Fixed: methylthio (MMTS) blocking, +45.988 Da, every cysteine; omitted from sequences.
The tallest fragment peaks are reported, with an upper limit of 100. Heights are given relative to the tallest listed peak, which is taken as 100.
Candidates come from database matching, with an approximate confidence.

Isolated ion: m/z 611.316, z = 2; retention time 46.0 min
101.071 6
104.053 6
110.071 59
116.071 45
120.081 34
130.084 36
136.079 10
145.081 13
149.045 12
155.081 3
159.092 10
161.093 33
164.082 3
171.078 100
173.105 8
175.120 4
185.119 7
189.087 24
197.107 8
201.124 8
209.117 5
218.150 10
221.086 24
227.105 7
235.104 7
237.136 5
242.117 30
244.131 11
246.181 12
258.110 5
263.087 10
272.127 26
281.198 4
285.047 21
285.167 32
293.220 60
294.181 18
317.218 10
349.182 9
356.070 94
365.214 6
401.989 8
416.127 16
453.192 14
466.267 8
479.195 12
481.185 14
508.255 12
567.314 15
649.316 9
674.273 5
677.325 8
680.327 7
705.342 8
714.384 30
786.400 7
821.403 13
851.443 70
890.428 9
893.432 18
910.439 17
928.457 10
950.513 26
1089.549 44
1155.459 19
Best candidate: N[Deamidated]GVVHFTTAFK
Est. probability: 95%
Lower-ranked matches: none
Formula: C57H84N14O16
Theoretical neutral mass: 1220.6190 Da
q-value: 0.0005
Precursor neutral mass: 1220.617 Da
Order not shown by the fragments: N1-V3, F10-K11
Fragment assignments: [(294.181, "y2 +FK"), (365.214, "y3 +A"), (466.267, "y4 +T"), (567.314, "y5 +T"), (714.384, "y6 +F"), (851.443, "y7 +H"), (950.513, "y8 +V"), (272.127, "b3 +N[Deamidated]GV"), (508.255, "b5 +VH"), (928.457, "b9"), (130.084, "y1-NH3"), (349.182, "y6-NH3^2+"), (910.439, "b9-H2O"), (244.131, "a3"), (110.071, "imm(H)"), (120.081, "imm(F)")]

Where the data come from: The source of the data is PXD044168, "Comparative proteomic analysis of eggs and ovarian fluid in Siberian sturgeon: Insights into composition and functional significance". Organism of origin: Acipenser baerii. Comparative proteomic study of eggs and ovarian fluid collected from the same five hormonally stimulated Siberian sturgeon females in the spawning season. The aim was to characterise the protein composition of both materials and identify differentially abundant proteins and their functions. The enzyme used for digestion was trypsin. The mass spectrometer was Orbitrap Exploris 480.